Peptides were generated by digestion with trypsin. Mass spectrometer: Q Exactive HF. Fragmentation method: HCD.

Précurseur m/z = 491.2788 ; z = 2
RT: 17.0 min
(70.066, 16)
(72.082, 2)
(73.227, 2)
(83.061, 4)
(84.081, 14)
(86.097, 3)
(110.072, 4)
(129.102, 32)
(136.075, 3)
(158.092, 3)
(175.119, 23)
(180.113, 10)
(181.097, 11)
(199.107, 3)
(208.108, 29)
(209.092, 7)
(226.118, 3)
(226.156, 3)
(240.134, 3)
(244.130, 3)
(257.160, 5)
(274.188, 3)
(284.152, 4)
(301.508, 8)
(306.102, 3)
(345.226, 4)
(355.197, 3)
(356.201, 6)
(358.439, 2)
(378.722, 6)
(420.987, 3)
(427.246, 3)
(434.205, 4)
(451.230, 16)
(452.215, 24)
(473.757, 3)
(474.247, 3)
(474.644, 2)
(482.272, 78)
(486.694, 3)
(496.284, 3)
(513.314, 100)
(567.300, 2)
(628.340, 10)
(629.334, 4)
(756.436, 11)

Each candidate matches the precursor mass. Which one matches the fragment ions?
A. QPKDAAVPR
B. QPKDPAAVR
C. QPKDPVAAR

B: QPKDPAAVR. For the b and y ions, the match counts are 8 for A, 10 for B and 8 for C.

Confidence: 99%
Fragment assignments: 70.07 = P immonium, 72.08 = V immonium, 84.08 = K-NH3 immonium, 158.09 = y1-NH3, 175.12 = y1, 208.11 = b2-H2O, 209.09 = b2-NH3, 226.12 = b2, 226.16 = internal-PK, 240.13 = internal-PAA, 244.13 = internal-KD, 257.16 = y5²⁺, 274.19 = y2, 345.23 = y3, 378.72 = y7²⁺, 427.25 = y8²⁺, 451.23 = b4-H2O, 452.22 = b4-NH3, 482.27 = precursor-H2O²⁺, 496.28 = y5-NH3, 513.31 = y5, 628.34 = y6, 756.44 = y7